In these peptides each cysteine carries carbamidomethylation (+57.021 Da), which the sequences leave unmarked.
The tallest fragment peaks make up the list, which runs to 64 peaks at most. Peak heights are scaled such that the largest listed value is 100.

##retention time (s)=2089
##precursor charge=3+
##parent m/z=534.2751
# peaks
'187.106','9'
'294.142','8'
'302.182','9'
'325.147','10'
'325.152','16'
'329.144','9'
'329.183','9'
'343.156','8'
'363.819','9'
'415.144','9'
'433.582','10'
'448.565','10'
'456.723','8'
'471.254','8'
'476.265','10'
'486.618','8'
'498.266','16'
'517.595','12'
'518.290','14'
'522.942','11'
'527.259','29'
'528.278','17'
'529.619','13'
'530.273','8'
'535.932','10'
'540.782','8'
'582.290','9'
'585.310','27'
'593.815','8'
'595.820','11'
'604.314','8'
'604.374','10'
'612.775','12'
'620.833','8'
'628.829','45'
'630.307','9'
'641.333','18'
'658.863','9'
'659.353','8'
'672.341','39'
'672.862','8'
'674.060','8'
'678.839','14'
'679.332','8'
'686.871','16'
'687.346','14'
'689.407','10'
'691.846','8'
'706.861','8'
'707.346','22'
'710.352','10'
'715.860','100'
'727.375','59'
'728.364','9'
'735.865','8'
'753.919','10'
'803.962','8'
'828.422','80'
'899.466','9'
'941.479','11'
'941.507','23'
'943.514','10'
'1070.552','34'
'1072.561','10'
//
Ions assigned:
mz,ion
527.26,y4
727.38,y6
828.42,y7
941.51,y8
471.25,y8++
1070.55,y9
585.31,y10++
628.83,y11++
672.34,y12++
448.57,y12+++
715.86,y13++
710.35,y6-NH3
706.86,y13-H2O++
707.35,y13-NH3++
528.28,precursor-H2O+++
187.11,int SV
Peptide matches: {"GISSSVELTSIEHNK": "99%"}
Calculated monoisotopic mass: 1599.8104 Da
Error: -4.3 ppm
Intensity explained: 52%
Cleavages seen: 9 of 14
Organism: Candidatus Lokiarchaeum
Order taken from the database: G1-I2, S10-I11, E12-K15

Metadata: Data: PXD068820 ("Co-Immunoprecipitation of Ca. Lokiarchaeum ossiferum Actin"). The specimen is from Candidatus Lokiarchaeum ossiferum. Experimental condition: material: formaldehyde-crosslinked cell lysate; treatment: anti-Lokiactin antibody pull-down; extract: immunoprecipitation, on-bead digest. Proteins were cut into peptides with trypsin. Measurements were performed with timsTOF HT as the instrument.